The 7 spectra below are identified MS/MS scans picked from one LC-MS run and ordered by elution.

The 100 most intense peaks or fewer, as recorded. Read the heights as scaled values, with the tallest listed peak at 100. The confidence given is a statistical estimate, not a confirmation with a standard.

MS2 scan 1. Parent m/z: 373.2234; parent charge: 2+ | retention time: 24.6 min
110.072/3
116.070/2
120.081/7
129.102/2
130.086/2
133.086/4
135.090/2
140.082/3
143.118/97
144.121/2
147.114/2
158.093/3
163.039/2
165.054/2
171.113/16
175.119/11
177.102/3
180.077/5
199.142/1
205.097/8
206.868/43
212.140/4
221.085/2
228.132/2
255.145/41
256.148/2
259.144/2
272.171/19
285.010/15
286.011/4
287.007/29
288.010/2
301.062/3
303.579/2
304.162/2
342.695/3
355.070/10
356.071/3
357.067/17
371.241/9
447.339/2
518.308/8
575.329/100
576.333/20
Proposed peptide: AVGFVPR
Probability correct: 99%
Peak identities: immonium F (120.081) | a2 (143.118) | a2 isotope (144.121) | y1-NH3 (158.093) | b2 (171.113) | y1 (175.119) | internal GF-CO (177.102) | internal GF (205.097) | b3 (228.132) | y2-NH3 (255.145) | y2-NH3 isotope (256.148) | y2 (272.171) | y3 (371.241) | y4 (518.308) | y5 (575.329) | y5 isotope (576.333)

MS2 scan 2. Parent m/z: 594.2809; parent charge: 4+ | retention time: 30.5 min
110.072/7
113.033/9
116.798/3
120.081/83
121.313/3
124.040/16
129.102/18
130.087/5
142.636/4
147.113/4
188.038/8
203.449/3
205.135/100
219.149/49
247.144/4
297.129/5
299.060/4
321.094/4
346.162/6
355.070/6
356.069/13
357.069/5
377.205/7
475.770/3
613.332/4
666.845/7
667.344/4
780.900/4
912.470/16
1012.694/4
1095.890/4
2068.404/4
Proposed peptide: FVGM[+15.9949]TM[+15.9949]DDIKEYGLEHVTEK
Probability correct: 90%
Peak identities: immonium H (110.072) | immonium F (120.081) | y1-H2O (129.102) | y1-NH3 (130.087) | y1 (147.113) | a2 (219.149) | b2 (247.144) | y3 (377.205) | y5 (613.332) | y11++ (666.845) | y11++ isotope (667.344) | y13++ (780.900)

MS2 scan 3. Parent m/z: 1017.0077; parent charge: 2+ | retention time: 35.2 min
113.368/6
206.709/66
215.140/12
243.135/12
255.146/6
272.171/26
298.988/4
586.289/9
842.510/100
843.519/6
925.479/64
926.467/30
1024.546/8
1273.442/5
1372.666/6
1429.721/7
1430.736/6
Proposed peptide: EIITM[+15.9949]GGYQVPEIQGEPR
Probability correct: 90%
Peak identities: a2 (215.140) | b2 (243.135) | y2-NH3 (255.146) | y2 (272.171) | y5 (586.289) | y8 (925.479) | y9 (1024.546) | y12 (1372.666) | y13 (1429.721) | y13 isotope (1430.736)

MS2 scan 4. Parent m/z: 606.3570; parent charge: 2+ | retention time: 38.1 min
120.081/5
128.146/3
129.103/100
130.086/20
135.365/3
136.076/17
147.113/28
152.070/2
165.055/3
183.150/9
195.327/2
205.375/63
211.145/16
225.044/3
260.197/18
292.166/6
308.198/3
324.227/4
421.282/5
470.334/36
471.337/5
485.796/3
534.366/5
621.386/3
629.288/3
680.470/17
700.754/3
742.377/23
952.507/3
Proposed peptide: [-17.0265]-QEYKPIPLLK
Probability correct: 99%
Peak identities: y1-H2O (129.103) | y1-NH3 (130.086) | immonium Y (136.076) | y1 (147.113) | internal PI-CO (183.150) | internal PI (211.145) | y2 (260.197) | internal YK (292.166) | internal PIP (308.198) | internal IPL (324.227) | internal PIPL (421.282) | y4 (470.334) | y4 isotope (471.337) | internal PIPLL (534.366) | b5 (629.288) | y6 (680.470) | b6 (742.377) | b8 (952.507)

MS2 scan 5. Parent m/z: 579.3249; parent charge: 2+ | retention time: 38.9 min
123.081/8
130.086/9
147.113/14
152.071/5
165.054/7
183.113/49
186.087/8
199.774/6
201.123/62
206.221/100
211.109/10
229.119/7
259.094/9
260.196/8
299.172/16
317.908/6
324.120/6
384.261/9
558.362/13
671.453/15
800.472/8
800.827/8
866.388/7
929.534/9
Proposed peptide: EVEELANLIK
Probability correct: 99%
Peak identities: y1-NH3 (130.086) | y1 (147.113) | a2 (201.123) | b2-H2O (211.109) | b2 (229.119) | y2 (260.196) | internal LAN (299.172) | y5 (558.362) | y6 (671.453) | y7 (800.472) | y8 (929.534)

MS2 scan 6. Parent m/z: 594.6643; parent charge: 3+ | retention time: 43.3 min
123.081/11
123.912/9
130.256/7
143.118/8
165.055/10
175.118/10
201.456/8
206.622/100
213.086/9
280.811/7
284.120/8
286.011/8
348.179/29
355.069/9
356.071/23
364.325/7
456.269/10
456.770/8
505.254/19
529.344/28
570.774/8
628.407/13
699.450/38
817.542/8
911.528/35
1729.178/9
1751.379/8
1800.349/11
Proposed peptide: LGIDSISANPDAVQLIR
Probability correct: 90%
Peak identities: a2 (143.118) | y1 (175.118) | y8++ (456.269) | y8++ isotope (456.770) | y4 (529.344) | y5 (628.407) | y6 (699.450) | y8 (911.528)

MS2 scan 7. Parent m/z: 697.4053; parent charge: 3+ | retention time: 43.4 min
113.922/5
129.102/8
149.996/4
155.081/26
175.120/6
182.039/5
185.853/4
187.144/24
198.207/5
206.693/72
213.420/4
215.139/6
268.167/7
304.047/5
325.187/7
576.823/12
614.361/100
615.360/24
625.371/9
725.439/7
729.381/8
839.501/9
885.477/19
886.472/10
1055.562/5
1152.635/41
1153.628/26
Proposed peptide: TIKAPTLNVPGLGVDPLTQR
Probability correct: 90%
Peak identities: internal PG (155.081) | y1 (175.120) | a2 (187.144) | b2 (215.139) | internal PGL (268.167) | internal PGLG (325.187) | y11++ (576.823) | y5 (614.361) | y5 isotope (615.360) | y6 (729.381) | b8 (839.501) | y8 (885.477) | y8 isotope (886.472) | y11 (1152.635) | y11 isotope (1153.628)

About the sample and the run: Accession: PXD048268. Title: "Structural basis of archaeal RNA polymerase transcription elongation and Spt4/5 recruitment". organism=Pyrococcus furiosus. His-tag pulldown on MagneHis beads from lysed cells, acetone precipitation, SDS-PAGE with 23 gel slices, in-gel trypsin digestion, C18 nanoLC, Q Exactive HF DDA Top30; Mascot-merged results per lane. Enzymatic digestion was performed using trypsin. Spectrometer: Q Exactive HF.